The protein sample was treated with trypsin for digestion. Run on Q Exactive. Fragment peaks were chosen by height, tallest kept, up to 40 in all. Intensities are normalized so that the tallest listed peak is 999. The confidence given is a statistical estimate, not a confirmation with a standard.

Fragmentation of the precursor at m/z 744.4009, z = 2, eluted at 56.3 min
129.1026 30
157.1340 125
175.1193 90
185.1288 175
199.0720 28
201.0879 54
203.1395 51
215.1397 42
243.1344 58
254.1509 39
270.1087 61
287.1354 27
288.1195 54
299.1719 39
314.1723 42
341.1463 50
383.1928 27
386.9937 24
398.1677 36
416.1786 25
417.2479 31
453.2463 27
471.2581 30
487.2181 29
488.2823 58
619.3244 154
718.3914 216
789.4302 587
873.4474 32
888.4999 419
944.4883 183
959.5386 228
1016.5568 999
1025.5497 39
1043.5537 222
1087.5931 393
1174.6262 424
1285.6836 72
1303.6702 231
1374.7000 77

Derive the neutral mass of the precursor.
Neutral mass = 2 × (m/z − 1.00728) = 1486.787 Da.

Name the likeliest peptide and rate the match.
1) IAESAGAVAVMALER, probability 99%

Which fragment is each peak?
1016.5568,y(10)
789.4302,y(7)
1174.6262,y(12)
888.4999,y(8)
1087.5931,y(11)
1303.6702,y(13)
959.5386,y(9)
718.3914,y(6)
185.1288,b(2)
619.3244,y(5)
157.1340,a(2)
175.1193,y(1)
1374.7000,y(14)
270.1087,int. AES-18
243.1344,int. LE
488.2823,y(4)
201.0879,int. AE
288.1195,int. AES
215.1397,int. LE-28
314.1723,b(3)
299.1719,int. AGAV
417.2479,y(3)
471.2581,y(4)-17
383.1928,b(4)-18
287.1354,y(2)-17

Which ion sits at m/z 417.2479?
m/z 417.2479 is identified as y(3), representing the last 3 residues (LER), charge 1+.

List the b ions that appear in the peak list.
b2 and b3.